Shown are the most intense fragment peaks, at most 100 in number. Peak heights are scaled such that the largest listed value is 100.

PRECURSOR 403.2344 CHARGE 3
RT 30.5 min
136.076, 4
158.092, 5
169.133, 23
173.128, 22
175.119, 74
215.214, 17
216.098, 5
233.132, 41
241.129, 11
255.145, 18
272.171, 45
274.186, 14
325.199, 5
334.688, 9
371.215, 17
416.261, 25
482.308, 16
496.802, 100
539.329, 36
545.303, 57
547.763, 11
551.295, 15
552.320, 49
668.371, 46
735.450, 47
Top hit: SQTRPVGPIPR
Estimated confidence: 99%
Molecular formula: C52H90N18O15
Theoretical neutral mass: 1206.6833 Da
Share of listed intensity explained: 56%
Measured neutral mass: 1206.681 Da
Order not shown by the fragments: S1-Q2, T3-R4, P5-V6, P8-I9
Peak annotations: 158.09 [y1-NH3+]; 175.12 [y1+]; 216.10 [b2+]; 255.15 [y2-NH3+]; 272.17 [y2+]; 482.31 [y4+]; 496.80 [y9++]; 539.33 [y5+]; 552.32 [y10-NH3++]; 735.45 [y7+]

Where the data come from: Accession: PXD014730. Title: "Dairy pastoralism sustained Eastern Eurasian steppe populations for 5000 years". Experimental condition: organism: Homo sapiens (ancient); material: dental calculus; extract: demineralized, SP3 protein extraction. The peptides result from digestion with trypsin. Source instrument: Q Exactive.